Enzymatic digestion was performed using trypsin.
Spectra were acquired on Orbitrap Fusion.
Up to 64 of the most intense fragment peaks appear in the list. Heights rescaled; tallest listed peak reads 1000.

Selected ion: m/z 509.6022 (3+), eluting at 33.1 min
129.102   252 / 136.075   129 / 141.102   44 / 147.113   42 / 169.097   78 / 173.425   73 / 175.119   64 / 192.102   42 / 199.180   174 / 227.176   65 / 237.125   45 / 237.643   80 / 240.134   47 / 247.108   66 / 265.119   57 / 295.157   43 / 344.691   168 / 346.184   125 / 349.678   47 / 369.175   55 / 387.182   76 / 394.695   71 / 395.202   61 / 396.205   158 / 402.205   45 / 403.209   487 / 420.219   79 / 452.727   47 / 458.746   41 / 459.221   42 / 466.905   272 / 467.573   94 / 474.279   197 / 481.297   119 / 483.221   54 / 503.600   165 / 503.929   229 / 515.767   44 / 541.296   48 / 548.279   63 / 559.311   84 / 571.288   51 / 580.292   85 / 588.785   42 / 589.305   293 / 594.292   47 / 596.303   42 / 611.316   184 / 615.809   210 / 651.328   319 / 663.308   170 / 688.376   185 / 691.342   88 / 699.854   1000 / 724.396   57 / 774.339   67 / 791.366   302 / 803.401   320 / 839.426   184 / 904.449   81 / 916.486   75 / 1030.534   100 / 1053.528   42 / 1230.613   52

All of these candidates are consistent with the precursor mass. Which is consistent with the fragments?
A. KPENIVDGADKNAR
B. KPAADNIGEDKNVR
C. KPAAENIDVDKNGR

Candidate C.

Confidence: confident, 99%
Fragment assignments: 175.119 y(1), 346.184 y(3), 474.279 y(4), 237.643 y(4)²⁺, 589.305 y(5), 295.157 y(5)²⁺, 688.376 y(6), 344.691 y(6)²⁺, 803.401 y(7), 402.205 y(7)²⁺, 916.486 y(8), 458.746 y(8)²⁺, 1030.534 y(9), 515.767 y(9)²⁺, 580.292 y(10)²⁺, 1230.613 y(11), 615.809 y(11)²⁺, 651.328 y(12)²⁺, 699.854 y(13)²⁺, 466.905 y(13)³⁺, 611.316 b(6), 724.396 b(7), 839.426 b(8), 420.219 b(8)²⁺, 1053.528 b(10), 691.342 y(13)-NH3²⁺, 240.134 b(5)-H2O²⁺, 594.292 b(6)-NH3, 503.600 precursor-H2O³⁺, 503.929 precursor-NH3³⁺, 141.102 PA-CO internal, 169.097 PA internal, 369.175 PAAE internal, 483.221 PAAEN internal, 596.303 PAAENI internal
Apparently also in the isolation window: ILQDQGSTR, 2+, precursor 509.27. Ions: 227.176 b(2), 548.279 y(5), 663.308 y(6), 791.366 y(7), 904.449 y(8)